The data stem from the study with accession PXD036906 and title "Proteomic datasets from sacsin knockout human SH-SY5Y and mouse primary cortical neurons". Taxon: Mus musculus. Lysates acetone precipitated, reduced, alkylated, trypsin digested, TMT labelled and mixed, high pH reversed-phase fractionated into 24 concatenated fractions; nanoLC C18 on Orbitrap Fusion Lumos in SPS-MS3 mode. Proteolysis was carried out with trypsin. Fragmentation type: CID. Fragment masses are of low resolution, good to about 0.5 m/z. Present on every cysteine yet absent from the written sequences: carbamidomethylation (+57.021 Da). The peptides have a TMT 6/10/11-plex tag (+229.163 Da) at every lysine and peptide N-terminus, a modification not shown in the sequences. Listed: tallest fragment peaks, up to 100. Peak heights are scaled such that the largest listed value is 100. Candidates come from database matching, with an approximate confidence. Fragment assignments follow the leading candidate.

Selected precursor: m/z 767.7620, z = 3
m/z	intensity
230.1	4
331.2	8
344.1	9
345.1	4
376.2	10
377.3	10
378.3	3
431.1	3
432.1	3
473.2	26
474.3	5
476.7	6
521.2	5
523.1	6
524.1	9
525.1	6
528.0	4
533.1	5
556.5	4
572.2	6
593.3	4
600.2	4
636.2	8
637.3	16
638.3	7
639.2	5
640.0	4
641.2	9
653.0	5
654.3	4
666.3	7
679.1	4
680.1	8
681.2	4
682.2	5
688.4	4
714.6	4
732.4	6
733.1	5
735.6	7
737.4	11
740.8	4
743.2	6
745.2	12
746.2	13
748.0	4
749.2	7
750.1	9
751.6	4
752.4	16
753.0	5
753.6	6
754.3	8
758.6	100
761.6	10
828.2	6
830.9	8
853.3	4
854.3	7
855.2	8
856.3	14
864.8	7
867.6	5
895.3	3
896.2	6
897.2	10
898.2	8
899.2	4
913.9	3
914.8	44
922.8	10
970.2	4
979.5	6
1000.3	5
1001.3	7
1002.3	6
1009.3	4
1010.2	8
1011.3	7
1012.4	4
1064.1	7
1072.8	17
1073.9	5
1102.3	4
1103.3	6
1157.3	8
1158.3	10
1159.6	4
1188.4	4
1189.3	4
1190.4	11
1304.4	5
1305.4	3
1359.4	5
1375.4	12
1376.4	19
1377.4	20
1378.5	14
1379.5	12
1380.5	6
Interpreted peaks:
331.2,y2
758.6,y6
666.3,y13(2+)
830.9,y16(2+)
922.8,y18(2+)
979.5,y19(2+)
344.1,b1
641.2,b4
754.3,b5
1064.1,b19(2+)
914.8,y18-NH3(2+)
737.4,b5-NH3
Top hit: NIAIISEAASSGISLQADRR
Posterior probability: 95%
Other candidates: none
Precursor mass error: -0.4 ppm
Bond coverage: 8 of 19
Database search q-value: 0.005
Source protein: Protein strawberry notch homolog 1 (Sbno1, Q689Z5)
Protein positions: 931-950
Species: Mus musculus
Neutral mass: 2300.264 Da
Stretches of unproven order: A3-I4, S6-E7, A8-S14, L15-D18